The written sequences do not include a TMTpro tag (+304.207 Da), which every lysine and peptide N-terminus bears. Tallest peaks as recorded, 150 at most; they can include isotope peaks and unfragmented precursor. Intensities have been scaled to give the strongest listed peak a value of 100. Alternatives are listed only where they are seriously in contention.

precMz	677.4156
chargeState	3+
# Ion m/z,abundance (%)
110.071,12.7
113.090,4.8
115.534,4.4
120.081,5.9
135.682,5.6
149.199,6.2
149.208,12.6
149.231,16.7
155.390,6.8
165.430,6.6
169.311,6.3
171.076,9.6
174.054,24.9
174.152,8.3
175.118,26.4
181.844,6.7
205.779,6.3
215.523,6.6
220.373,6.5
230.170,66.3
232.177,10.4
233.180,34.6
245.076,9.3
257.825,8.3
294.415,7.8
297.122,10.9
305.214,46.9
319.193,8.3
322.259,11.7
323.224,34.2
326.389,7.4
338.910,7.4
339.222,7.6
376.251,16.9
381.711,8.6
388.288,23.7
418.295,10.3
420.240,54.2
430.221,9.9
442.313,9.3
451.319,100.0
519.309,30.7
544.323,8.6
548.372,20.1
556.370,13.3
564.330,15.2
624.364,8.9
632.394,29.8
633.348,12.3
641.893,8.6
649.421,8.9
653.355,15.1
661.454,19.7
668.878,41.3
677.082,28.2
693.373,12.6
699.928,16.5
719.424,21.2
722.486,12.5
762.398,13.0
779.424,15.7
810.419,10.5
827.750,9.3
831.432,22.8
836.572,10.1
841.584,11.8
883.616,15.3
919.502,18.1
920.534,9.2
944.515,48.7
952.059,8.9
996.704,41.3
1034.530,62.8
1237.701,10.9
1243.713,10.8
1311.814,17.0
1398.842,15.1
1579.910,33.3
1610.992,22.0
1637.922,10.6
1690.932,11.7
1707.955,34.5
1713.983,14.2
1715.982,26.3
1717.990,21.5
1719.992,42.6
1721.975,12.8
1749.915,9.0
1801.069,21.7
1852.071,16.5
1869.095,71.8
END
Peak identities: 305.214 intact tag, 420.240 b1, 442.313 y2++, 451.319 y1, 519.309 b2, 556.370 y4++, 632.394 b3, 699.928 y7++, 719.424 b4, 883.616 y2, 919.502 b6, 996.704 y3, 1034.530 b7, 1311.814 y6, 1398.842 y7, 1579.910 b9, 1610.992 y9
Likeliest peptide: DVLSAEDIKK
Confidence: 0.99
Other contenders: none close
Elemental formula: C72[13C]21H159N15[15N]6O27; Explained intensity: 32%; Backbone bonds with an ion: 8 of 9; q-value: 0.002; Measured neutral mass: 2029.225 Da; Cleavage: one end was not made by the enzyme

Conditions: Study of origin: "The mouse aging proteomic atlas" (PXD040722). The sample derives from Mus musculus. Recorded for this sample: strain: C57BL/6J; genotype: wild type; mixed in run: ages 6, 15, 24 and 30 months. The proteins underwent trypsin digestion. Instrument: Orbitrap Fusion Lumos.